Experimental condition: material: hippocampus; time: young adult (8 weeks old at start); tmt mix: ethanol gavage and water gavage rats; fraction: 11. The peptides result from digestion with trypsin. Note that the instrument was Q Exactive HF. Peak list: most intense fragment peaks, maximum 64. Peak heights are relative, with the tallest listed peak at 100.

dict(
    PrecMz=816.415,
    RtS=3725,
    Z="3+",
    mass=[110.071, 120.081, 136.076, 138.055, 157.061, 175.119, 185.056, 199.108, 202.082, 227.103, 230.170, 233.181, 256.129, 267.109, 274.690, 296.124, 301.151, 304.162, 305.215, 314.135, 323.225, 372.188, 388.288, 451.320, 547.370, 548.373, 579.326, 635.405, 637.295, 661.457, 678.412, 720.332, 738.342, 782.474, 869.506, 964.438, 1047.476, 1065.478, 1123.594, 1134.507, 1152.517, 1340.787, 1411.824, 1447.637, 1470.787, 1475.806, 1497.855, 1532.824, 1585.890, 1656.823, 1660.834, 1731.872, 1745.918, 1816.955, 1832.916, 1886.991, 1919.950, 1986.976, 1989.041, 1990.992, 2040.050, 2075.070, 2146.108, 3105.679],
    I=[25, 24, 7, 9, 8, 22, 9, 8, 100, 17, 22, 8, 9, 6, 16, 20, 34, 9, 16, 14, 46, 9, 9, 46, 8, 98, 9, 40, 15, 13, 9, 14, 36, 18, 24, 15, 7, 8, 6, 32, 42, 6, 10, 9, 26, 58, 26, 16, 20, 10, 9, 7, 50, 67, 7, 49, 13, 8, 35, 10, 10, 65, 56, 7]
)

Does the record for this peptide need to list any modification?
Yes. To report: a TMTpro tag on K20.

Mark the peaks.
{"451.320": "y1", "548.373": "y2", "274.690": "y2²⁺", "635.405": "y3", "782.474": "y4", "869.506": "y5", "267.109": "b2", "637.295": "b6", "738.342": "b7", "964.438": "b9", "1065.478": "b10", "1152.517": "b11", "720.332": "b7-H2O", "1047.476": "b10-H2O", "1134.507": "b11-H2O", "1447.637": "b14-H2O", "296.124": "internal-SPE-H2O", "314.135": "internal-SPE", "110.071": "imm(H)", "120.081": "imm(F)", "305.215": "cleaved tag"}

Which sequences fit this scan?
HEGLAETPETSPESLSFSPK[TMTpro] [0.99]

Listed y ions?
y1, y2, y3, y4 and y5.

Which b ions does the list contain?
b2, b6, b7, b9, b10 and b11.

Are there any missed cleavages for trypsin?
None.